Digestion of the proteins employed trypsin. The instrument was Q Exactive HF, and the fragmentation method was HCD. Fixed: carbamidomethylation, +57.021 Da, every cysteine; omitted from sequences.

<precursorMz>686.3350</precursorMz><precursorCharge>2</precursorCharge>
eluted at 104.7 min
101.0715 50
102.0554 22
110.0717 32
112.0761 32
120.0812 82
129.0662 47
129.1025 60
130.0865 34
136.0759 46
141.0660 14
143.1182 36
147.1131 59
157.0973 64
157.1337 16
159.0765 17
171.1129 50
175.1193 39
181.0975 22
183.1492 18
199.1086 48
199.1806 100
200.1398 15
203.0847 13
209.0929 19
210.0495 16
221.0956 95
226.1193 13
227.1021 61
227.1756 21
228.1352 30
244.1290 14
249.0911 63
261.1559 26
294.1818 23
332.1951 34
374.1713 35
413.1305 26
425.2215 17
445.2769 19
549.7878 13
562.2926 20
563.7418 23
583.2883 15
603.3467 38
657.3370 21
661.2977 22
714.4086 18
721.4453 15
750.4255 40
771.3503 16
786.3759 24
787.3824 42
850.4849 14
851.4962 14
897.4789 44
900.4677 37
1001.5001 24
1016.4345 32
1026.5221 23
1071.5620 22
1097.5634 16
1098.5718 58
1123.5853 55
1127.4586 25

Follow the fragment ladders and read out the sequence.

The neutral mass is 1370.655 Da for the 2+ precursor at m/z 686.3350.

y ions read from the C-terminal end; the starting point is water plus a proton (19.018):
y1 147.1131: +128.0953 = K
y2 261.1559: +114.0428 = N
y3 332.1951: +71.0392 = A
y4 445.2769: +113.0818 = L/I
y6 603.3467: +158.0698 = possibly A + S, or G + T
y8 897.4789: +294.1322 = possibly F + F
y9 1026.5221: +129.0432 = E
y10 1123.5853: +97.0632 = P
Interval from the last y ion to the full peptide (MH+): 248.08 = possibly M(+15.99) + T

Result: [gap 248.08]PE[gap 294.1322][gap 158.0698]LANK, incomplete where a mass is shown. Each L may be isoleucine.

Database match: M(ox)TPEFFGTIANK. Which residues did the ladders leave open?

M(ox)T accounts for the 248.08 gap (calc. 248.083).
FF accounts for the 294.1322 gap (calc. 294.137).
GT accounts for the 158.0698 gap (calc. 158.069).
Peptide mass: 1370.654 Da (calculated).

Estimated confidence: 99%
Annotation:
immonium E	102.0554
immonium F	120.0812
y1-H2O	129.1025
y1-NH3	130.0865
y1	147.1131
a2	221.0956
y2-NH3	244.1290
b2	249.0911
y2	261.1559
y3	332.1951
internal PEF	374.1713
y4	445.2769
y10++	562.2926
y6	603.3467
y8	897.4789
y9	1026.5221
y10	1123.5853